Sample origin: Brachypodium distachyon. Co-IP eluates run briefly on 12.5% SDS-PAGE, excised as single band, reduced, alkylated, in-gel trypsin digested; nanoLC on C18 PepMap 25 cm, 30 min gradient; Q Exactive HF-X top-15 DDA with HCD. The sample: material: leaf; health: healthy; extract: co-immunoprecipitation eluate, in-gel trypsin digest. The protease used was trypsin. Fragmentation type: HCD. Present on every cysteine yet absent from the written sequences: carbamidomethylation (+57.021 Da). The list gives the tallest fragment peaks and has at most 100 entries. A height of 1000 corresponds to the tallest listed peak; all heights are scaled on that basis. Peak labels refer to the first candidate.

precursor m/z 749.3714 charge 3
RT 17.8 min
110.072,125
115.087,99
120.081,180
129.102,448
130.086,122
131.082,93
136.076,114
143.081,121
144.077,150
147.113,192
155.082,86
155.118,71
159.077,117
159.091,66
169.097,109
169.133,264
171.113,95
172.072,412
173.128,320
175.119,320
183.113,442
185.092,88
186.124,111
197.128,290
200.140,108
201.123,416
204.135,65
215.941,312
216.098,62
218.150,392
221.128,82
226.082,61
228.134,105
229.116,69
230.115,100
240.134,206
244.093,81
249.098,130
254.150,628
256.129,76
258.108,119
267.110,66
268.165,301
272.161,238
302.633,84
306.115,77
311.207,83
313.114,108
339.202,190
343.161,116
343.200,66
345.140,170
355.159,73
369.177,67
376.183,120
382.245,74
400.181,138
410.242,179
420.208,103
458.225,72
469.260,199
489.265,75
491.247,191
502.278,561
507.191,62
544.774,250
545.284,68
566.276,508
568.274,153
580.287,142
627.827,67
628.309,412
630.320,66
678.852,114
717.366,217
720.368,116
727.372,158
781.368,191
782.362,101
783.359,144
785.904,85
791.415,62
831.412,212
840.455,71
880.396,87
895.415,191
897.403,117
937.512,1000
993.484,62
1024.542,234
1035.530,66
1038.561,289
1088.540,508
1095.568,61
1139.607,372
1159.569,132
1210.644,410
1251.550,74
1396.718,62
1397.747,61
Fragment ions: 147.113: y1 +K, 218.150: y2 +A, 420.208: y4 +SD, 491.247: y5 +A, 628.309: y6 +H, 727.372: y7 +V, 840.455: y8 +L, 937.512: y9 +P, 469.260: y9++, 1038.561: y10 +T, 1139.607: y11 +T, 1210.644: y12 +A, 785.904: y16++, 201.123: b2 +LS, 272.161: b3 +A, 343.200: b4 +A, 458.225: b5 +D, 129.102: y1-H2O, 130.086: y1-NH3, 200.140: y2-H2O, 183.113: b2-H2O, 254.150: b3-H2O, 173.128: a2, 230.115: internal SAA, 258.108: internal AAD, 306.115: internal SMS, 345.140: internal SAAD, 110.072: immonium H
Top candidate: LSAADSMSSSVATTPLVHASDAK
ID confidence: 99%
Formula: C93H156N26O36S
Mass error: +1.2 ppm
Intensity explained: 41%
Taxon: Brachypodium distachyon
Measured neutral mass: 2245.092 Da